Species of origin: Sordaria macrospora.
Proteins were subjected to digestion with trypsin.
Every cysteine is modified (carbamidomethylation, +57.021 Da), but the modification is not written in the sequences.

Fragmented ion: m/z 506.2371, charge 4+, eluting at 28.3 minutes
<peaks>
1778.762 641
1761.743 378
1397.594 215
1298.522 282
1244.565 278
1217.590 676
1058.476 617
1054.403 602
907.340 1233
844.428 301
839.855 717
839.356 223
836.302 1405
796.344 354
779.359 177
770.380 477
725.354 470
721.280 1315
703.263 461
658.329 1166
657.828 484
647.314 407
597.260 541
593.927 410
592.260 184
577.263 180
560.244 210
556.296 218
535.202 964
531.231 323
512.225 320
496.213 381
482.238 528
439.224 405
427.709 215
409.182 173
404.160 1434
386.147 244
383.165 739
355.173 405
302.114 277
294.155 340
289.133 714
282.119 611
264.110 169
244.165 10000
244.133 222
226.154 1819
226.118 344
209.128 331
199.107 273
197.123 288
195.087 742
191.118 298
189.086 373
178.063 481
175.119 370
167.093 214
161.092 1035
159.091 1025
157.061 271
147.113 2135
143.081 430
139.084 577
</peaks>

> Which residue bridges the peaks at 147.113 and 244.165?
Observed 97.052, residue mass 97.053, matched to proline (P).

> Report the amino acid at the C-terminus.
K, that is, lysine.

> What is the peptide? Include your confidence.
TSGHVDKFADWMCKDPK
Probability correct: 99%
Alternatives: -

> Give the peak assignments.
147.11 is y1 | 159.09 is immonium W | 161.09 is a2 | 167.09 is int. GH-CO | 189.09 is b2 | 195.09 is int. GH | 226.15 is y2-H2O | 244.17 is y2 | 264.11 is int. SGH-H2O | 282.12 is int. SGH | 289.13 is int. CK | 294.16 is int. GHV | 302.11 is int. DW | 355.17 is a4 | 383.17 is b4 | 404.16 is int. CKD | 409.18 is int. GHVD | 427.71 is b8-H2O 2+ | 482.24 is b5 | 531.23 is y8-H2O 2+ | 535.20 is int. MCKD | 597.26 is b6 | 647.31 is y5 | 725.35 is b7 | 1058.48 is b10 | 1244.57 is b11 | 1761.74 is b15-NH3 | 1778.76 is b15

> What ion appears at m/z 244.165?
That peak, m/z 244.165, is y2: the last 2 residues (PK), charge 1+.

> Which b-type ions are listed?
b2, b4, b5, b6, b7, b10, b11 and b15.

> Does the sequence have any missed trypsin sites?
n = 2; after K7 and K14.

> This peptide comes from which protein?
glycine--tRNA ligase (SMACR_08842, A0A8S8ZGD1), residues 155 to 171.